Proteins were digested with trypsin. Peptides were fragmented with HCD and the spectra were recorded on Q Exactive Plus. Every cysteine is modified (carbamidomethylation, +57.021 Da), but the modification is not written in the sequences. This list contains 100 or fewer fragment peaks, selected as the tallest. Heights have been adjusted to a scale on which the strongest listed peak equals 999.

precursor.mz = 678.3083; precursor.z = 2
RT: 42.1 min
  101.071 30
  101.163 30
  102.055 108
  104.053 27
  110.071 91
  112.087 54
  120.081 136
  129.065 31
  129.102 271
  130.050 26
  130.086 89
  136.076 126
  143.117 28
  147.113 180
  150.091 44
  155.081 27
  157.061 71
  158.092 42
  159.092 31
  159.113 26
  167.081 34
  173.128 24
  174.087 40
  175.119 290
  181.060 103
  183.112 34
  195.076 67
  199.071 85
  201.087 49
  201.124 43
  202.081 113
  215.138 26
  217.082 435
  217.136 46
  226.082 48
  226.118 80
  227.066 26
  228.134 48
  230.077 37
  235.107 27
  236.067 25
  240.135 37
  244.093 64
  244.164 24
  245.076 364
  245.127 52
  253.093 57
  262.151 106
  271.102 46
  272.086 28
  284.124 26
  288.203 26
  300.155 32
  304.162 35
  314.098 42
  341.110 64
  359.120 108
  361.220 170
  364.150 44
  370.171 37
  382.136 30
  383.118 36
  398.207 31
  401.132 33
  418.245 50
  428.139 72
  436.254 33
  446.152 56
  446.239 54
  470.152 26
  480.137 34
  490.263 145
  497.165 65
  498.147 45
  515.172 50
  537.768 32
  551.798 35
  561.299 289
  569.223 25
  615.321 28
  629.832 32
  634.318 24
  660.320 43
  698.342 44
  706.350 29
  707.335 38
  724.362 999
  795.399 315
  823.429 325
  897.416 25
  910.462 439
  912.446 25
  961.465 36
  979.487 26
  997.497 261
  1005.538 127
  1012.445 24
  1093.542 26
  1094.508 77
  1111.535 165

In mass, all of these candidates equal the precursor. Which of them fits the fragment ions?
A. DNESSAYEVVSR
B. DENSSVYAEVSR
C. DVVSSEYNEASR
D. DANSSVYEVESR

Choice B, DENSSVYAEVSR. Compare the matched b and y ions: 9 for A, 13 for B, 3 for C and 3 for D.

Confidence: 99%
Annotation:
| m/z | ion |
|---|---|
| 102.055 | imm E |
| 112.087 | imm R-NH3 |
| 136.076 | imm Y |
| 158.092 | y1-NH3 |
| 174.087 | NS-CO internal |
| 175.119 | y1 |
| 201.087 | AE internal |
| 202.081 | NS internal |
| 217.082 | a2 |
| 226.082 | EN-H2O internal |
| 227.066 | b2-H2O |
| 235.107 | YA internal |
| 244.093 | EN internal |
| 245.076 | b2 |
| 245.127 | y2-NH3 |
| 262.151 | y2 |
| 300.155 | AEV internal |
| 341.110 | b3-H2O |
| 359.120 | b3 |
| 361.220 | y3 |
| 364.150 | YAE internal |
| 428.139 | b4-H2O |
| 446.152 | b4 |
| 490.263 | y4 |
| 515.172 | b5-H2O |
| 561.299 | y5 |
| 706.350 | y6-H2O |
| 707.335 | y6-NH3 |
| 724.362 | y6 |
| 823.429 | y7 |
| 910.462 | y8 |
| 979.487 | y9-H2O |
| 997.497 | y9 |
| 1094.508 | y10-NH3 |
| 1111.535 | y10 |